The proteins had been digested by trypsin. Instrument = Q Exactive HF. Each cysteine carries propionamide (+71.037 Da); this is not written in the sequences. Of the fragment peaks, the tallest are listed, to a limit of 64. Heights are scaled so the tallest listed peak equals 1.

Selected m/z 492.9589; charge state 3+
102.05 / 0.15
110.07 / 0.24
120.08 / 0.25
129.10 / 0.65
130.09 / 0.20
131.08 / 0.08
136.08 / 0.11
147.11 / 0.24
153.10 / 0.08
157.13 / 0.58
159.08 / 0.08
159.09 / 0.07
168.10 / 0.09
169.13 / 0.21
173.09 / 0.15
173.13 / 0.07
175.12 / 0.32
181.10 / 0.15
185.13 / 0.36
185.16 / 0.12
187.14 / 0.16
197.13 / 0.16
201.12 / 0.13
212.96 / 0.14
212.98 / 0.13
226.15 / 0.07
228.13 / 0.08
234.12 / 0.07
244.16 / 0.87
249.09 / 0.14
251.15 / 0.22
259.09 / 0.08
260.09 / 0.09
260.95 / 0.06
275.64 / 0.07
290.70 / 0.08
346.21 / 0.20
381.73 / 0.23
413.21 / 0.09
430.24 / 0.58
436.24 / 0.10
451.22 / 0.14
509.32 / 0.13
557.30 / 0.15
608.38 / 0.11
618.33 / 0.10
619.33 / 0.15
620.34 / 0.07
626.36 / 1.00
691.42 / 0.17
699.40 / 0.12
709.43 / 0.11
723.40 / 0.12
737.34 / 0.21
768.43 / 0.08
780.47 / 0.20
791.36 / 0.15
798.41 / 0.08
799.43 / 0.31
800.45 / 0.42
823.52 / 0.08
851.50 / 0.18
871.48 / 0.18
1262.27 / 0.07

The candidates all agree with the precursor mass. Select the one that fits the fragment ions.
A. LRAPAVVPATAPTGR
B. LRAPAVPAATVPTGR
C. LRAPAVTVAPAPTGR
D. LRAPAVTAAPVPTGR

Option D. Series b and y, matched ions: 4 for A, 4 for B, 6 for C and 9 for D.

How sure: near certain
Interpreted peaks:
- y1, 175.12
- b7-H2O++, 346.21
- b8-H2O++, 381.73
- y4-NH3, 413.21
- y4, 430.24
- b5, 509.32
- b6, 608.38
- y6, 626.36
- b7-H2O, 691.42
- b7, 709.43
- y8, 768.43
- b8, 780.47
- b9, 851.50